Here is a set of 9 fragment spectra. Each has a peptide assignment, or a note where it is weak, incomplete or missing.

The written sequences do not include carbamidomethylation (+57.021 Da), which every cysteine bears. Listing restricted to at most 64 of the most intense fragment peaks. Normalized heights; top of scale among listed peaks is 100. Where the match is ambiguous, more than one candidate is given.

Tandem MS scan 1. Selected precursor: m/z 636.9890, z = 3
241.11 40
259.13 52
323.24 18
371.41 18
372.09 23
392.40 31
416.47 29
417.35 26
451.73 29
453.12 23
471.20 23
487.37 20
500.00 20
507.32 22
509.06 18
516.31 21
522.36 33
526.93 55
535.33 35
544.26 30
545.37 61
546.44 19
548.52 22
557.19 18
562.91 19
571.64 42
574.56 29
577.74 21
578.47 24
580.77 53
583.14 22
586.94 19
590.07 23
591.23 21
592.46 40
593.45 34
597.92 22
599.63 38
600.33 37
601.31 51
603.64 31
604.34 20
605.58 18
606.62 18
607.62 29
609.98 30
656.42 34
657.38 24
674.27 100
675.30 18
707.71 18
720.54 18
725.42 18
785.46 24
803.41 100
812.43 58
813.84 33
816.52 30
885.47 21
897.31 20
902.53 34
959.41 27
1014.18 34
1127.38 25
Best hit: unknown

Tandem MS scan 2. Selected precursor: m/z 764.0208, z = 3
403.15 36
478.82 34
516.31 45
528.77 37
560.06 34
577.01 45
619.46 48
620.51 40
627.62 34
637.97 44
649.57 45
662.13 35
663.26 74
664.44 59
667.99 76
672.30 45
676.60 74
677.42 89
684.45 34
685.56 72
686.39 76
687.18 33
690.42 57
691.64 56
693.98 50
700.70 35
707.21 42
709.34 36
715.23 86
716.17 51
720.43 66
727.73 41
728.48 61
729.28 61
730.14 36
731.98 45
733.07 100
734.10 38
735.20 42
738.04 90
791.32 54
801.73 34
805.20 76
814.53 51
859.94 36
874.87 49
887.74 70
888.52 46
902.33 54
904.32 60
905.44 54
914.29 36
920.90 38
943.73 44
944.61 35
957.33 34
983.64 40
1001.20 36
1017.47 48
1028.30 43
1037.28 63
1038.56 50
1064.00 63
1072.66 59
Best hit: not identified

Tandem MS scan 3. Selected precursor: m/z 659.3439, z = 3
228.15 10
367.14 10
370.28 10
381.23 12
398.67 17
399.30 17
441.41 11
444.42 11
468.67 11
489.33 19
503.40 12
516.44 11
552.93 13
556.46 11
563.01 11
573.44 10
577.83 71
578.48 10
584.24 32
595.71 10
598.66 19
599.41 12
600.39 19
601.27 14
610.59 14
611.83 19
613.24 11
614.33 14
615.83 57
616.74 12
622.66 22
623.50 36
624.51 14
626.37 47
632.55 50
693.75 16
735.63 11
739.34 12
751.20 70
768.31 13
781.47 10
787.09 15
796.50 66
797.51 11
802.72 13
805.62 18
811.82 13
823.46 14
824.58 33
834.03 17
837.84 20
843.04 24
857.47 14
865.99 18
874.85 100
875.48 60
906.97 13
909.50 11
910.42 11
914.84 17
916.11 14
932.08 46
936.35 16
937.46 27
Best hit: LNTM(ox)DYSLLIGIHDINK [0.99]
Monoisotopic mass: 1975.0085 Da | Bonds covered: 11 of 16 | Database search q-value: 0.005 | Protein's organism: Saccharomyces cerevisiae
What each peak is:
b2: 228.15
y4: 489.33
y11++: 611.83
y5: 626.37
y12++: 693.75
y6: 739.34
y13++: 751.20
y7: 796.50
y7 13C: 797.51
b7-H2O: 823.46
y14++: 824.58
y15++: 874.85
y8: 909.50
y16++: 932.08

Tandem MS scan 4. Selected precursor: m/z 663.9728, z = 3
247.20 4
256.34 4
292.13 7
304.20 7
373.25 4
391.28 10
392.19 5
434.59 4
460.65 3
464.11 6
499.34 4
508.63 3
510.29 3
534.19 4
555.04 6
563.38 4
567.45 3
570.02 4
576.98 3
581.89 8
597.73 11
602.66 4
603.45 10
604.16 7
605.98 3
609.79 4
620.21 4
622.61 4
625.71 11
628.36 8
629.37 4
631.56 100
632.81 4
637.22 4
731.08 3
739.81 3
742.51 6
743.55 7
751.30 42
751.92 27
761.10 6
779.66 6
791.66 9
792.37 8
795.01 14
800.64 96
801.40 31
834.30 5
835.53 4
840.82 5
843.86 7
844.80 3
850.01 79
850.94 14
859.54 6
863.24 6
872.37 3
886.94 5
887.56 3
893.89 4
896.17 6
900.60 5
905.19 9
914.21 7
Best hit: not identified

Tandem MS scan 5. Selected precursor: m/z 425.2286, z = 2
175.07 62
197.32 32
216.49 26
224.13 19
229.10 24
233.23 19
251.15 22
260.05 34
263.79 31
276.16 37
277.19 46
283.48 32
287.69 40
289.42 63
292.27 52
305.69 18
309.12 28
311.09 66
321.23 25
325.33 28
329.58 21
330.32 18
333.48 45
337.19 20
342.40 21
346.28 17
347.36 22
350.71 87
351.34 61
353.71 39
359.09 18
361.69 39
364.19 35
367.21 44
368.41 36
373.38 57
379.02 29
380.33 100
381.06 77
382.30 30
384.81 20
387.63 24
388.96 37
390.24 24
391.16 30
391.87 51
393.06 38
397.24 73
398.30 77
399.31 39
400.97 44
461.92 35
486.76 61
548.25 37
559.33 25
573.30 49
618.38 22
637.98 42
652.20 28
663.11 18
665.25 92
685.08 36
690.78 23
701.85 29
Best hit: no reliable match

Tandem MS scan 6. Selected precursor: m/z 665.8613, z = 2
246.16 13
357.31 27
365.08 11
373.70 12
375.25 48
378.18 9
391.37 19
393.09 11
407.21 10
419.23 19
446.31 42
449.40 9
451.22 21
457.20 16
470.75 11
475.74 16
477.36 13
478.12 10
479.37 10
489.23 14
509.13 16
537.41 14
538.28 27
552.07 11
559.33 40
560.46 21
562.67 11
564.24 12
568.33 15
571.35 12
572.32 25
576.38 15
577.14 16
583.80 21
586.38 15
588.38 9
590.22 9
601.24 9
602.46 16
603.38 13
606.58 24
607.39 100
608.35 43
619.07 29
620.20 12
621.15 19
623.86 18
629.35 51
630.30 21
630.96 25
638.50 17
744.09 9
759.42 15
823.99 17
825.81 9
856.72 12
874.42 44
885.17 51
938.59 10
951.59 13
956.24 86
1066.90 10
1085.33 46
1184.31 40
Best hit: unidentified

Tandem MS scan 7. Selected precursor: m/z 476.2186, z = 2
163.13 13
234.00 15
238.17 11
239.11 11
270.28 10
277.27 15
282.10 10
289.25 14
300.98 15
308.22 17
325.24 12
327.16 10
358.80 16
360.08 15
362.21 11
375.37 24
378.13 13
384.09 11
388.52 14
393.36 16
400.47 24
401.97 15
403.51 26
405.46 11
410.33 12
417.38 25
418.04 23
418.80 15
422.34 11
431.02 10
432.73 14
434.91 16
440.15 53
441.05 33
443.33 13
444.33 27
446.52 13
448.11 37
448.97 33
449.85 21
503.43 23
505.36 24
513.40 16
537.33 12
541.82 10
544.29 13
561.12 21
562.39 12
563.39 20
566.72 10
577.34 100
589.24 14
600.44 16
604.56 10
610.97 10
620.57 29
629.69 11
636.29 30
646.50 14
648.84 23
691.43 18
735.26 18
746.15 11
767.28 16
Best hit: no peptide assigned

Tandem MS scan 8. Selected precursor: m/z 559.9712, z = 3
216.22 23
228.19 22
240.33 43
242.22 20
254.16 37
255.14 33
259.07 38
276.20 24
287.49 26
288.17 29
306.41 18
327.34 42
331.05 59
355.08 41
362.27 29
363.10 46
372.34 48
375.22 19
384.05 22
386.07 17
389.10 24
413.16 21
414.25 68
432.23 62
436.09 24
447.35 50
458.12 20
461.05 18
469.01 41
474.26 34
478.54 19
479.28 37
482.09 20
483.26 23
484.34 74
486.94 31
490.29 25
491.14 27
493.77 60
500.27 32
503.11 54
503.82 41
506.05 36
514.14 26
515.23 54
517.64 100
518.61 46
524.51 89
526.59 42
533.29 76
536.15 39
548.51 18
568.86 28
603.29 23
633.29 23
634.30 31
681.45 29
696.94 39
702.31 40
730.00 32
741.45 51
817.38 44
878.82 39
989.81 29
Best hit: not identified

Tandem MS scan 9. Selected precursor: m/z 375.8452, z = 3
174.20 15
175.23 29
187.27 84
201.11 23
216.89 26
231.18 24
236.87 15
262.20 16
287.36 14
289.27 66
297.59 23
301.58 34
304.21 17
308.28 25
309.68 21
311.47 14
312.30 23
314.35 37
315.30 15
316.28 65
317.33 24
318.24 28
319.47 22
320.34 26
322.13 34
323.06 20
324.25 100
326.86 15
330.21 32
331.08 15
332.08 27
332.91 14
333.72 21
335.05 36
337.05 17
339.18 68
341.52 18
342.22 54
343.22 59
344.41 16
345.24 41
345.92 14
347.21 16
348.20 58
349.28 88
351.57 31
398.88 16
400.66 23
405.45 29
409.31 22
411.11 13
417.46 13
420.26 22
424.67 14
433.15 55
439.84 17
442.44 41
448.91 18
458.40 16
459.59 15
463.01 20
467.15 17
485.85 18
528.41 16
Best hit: no peptide assigned

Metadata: Biological source: Saccharomyces cerevisiae. The peptides come from proteins digested with trypsin. Fragment m/z values are accurate only to about 0.5.